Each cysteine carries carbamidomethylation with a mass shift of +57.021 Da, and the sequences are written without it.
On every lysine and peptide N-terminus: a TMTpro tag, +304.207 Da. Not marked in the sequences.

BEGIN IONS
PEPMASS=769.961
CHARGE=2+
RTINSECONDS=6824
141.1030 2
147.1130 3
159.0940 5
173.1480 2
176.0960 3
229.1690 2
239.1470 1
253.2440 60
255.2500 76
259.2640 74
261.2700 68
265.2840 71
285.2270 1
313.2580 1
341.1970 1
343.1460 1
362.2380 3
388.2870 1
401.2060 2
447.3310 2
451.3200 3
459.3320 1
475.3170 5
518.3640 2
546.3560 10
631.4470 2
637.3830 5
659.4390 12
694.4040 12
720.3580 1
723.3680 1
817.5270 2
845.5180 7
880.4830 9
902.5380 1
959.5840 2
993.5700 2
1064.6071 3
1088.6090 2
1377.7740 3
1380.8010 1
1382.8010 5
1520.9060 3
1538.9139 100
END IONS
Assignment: GIALWGGEK
How sure: very likely, 90%
Formula: C59[13C]14H117N13[15N]4O18
Intensity explained: 32%
Backbone bonds with an ion: 7 of 8
Source protein: Eukaryotic translation initiation factor 3 subunit B (Eif3b, A0A3L7HQ14)
Protein positions: 343-351
Neutral mass: 1537.907 Da
Order not fixed by the main ion series: G7-E8
Peak annotations: {"immonium W": 159.09, "b1": 362.24, "a2": 447.33, "y1": 451.32, "b2": 475.32, "a3": 518.36, "b3": 546.36, "a4": 631.45, "y3": 637.38, "b4": 659.44, "y4": 694.40, "a5": 817.53, "b5": 845.52, "y5": 880.48, "b6": 902.54, "y6": 993.57, "y7": 1064.61, "b8": 1088.61, "prec": 1538.91}

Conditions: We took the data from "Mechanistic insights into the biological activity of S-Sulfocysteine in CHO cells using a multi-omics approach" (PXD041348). Organism(s): Cricetulus griseus. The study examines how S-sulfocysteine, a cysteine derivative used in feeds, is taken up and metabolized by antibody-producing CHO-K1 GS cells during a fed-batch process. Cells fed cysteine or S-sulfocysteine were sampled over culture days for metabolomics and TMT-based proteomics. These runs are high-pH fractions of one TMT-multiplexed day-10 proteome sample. Sample details: run type: fraction series; strain: CHO-K1 GS; material: cells; extract: tryptic peptides, high pH reversed-phase fraction; fraction: fraction 4. The peptides come from proteins digested with trypsin. Measured on timsTOF Pro.